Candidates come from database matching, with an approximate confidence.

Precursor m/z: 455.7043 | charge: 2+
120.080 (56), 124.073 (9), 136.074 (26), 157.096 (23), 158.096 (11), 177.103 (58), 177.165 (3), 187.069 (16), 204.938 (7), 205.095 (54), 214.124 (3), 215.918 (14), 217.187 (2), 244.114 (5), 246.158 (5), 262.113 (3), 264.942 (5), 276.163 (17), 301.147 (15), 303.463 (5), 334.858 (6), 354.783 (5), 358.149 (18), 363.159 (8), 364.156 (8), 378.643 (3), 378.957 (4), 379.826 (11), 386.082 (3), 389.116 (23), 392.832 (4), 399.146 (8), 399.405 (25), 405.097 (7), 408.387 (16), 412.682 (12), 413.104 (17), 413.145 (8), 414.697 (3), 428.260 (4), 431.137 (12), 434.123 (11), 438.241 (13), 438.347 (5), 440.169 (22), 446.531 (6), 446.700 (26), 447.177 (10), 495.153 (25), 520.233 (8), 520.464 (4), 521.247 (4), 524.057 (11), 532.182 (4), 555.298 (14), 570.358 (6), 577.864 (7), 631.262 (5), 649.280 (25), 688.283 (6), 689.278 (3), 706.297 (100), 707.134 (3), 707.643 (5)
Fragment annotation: imm F (120.080); a2 (177.103); internal-GE (187.069); b2 (205.095); b3 (262.113); y2 (276.163); internal-GEDE (431.137); parent-H2O 2+ (446.700); parent-NH3 2+ (447.177); y4 (520.233); y5-H2O (631.262); y5 (649.280); y6-H2O (688.283); y6-NH3 (689.278); y6 (706.297)
Proposed sequence: GFGEDETR (strong, 90%)
Modifications: none
Elemental formula: C37H55N11O16
Calculated mass: 909.3828 Da
Precursor error: +12.3 ppm
Intensity explained: 46%
Source protein: Serine hydroxymethyltransferase (glyA, A0A059TY94)
Protein positions: 372-379

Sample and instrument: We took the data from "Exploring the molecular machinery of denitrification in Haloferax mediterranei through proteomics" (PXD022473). Species: Haloferax mediterranei ATCC 33500. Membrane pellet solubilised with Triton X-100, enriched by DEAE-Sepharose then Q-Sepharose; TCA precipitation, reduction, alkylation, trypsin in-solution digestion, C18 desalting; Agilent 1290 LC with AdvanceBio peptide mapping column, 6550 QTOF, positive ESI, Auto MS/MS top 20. Recorded for this sample: strain: R-4 (ATCC 33500); material: membrane fraction (detergent micelles); genotype: wild type; treatment: anaerobic with 50 mM nitrate (denitrifying); time: 6 days anaerobic incubation; medium: 20% salt water with 0.5% yeast extract; extract: Triton X-100 solubilised membrane proteins; method: reversed-phase peptide LC, positive ESI QTOF, Auto MS/MS. Digested with trypsin. For these spectra the fragmentation method was CID.